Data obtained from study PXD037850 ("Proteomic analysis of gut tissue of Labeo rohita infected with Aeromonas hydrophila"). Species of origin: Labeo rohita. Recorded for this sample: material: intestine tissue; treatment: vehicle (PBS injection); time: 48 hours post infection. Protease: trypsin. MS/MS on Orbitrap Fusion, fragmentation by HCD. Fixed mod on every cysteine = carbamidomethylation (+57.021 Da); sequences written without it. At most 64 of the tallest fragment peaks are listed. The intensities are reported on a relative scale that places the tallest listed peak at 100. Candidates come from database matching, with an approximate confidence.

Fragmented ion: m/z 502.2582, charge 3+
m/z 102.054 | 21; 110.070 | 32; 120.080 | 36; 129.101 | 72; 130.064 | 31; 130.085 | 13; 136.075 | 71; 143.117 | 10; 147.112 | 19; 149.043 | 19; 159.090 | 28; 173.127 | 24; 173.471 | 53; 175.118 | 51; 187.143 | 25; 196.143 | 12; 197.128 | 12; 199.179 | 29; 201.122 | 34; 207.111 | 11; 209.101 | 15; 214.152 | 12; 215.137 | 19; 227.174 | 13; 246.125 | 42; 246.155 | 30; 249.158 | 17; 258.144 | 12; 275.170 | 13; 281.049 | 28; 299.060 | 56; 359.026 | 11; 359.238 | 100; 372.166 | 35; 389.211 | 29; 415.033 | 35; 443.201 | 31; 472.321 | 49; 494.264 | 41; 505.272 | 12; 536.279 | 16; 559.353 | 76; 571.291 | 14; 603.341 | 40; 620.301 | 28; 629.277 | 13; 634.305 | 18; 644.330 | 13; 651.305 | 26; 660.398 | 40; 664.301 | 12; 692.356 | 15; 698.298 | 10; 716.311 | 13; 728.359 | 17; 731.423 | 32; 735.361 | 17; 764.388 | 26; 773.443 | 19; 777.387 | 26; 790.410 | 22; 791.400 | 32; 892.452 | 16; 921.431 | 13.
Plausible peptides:
1. AYHAWSETSILAR (0.99)
Bond coverage: 10 of 12 | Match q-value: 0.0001 | Order not shown by the fragments: A1-H3
Interpreted peaks:
- 102.054: E immonium
- 110.070: H immonium
- 136.075: Y immonium
- 159.090: W immonium
- 175.118: y1
- 207.111: a2
- 246.155: y2
- 359.238: y3
- 372.166: b3
- 443.201: b4
- 472.321: y4
- 559.353: y5
- 629.277: b5
- 660.398: y6
- 698.298: b6-H2O
- 716.311: b6